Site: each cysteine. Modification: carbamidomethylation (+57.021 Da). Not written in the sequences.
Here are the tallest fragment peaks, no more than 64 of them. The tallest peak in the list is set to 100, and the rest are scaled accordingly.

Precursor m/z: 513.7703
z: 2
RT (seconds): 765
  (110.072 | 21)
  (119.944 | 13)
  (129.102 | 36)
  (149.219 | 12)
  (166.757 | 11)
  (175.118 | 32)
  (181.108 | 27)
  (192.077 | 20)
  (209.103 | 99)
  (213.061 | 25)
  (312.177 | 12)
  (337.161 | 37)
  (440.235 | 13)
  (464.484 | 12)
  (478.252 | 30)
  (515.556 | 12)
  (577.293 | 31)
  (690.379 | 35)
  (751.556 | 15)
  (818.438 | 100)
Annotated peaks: 175.118 y1; 312.177 y2; 440.235 y3; 577.293 y4; 690.379 y5; 818.438 y6; 478.252 y7++; 209.103 b2; 337.161 b3; 181.108 a2; 110.072 imm H
Best candidate: AHQLHQHR
Confidence: 99%
Modifications: none | Elemental formula: C43H67N19O11 | Error: -0.7 ppm | Explained intensity: 74% | Bonds covered: 7 of 7 | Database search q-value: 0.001 | Source protein: Sushi domain-containing protein 2 (Susd2, Q9DBX3) | Position in protein: 705-712 | Organism: Mus musculus | Peptide ends: one end was not made by the enzyme | Stretches of unproven order: none

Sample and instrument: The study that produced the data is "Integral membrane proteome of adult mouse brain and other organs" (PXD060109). The sample material stems from Mus musculus. Sample conditions: genotype: wild type; material: bladder; extract: integral membrane fraction (carbonate-extracted); time: adult. Peptides were generated by digestion with trypsin.